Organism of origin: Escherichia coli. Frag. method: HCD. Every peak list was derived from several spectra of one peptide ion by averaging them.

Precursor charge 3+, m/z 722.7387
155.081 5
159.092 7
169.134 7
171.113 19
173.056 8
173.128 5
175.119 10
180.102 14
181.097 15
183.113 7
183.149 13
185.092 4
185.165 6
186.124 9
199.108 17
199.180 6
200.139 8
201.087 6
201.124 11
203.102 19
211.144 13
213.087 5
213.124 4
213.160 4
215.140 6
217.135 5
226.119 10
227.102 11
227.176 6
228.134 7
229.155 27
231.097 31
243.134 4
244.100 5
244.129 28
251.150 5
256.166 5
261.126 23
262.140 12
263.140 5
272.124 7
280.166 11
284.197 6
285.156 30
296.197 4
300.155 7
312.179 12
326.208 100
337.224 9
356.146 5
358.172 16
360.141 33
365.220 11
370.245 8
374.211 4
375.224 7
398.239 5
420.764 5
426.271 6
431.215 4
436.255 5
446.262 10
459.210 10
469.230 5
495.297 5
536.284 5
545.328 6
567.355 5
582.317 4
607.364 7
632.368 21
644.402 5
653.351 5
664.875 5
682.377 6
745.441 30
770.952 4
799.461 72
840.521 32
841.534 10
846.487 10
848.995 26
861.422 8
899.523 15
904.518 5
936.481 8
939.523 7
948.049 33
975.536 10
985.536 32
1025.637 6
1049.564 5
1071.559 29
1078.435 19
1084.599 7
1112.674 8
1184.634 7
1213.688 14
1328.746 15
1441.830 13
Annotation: y2 (262.140), y3 (375.224), y4 (446.262), y5 (545.328), y6 (644.402), y8 (840.521), y8^2 (420.764), y10 (1025.637), y11 (1112.674), y12^2 (607.364), y13 (1328.746), y13^2 (664.875), y14 (1441.830), y15^2 (770.952), y16^2 (799.461), y17^2 (848.995), y18^2 (899.523), y19^2 (948.049), y19^3 (632.368), b2 (173.056), b3 (272.124), a3 (244.129), int. VGV (256.166), int. VAL (284.197), int. PVV (296.197), int. ALD (300.155), int. TSGK (374.211), int. PTVGVI (567.355), y8 13C (841.534)
Best hit: N(deam)GVPTVGVIDTSGKPVVVALDK
Reliability: confident, 99%
Alternatives: none in contention
Mods: deamidation on N1
Elemental formula: C96H164N24O32
Cleavages seen: 17 of 21
Order taken from the database: N1-G2, G13-K14, P15-V16, D21-K22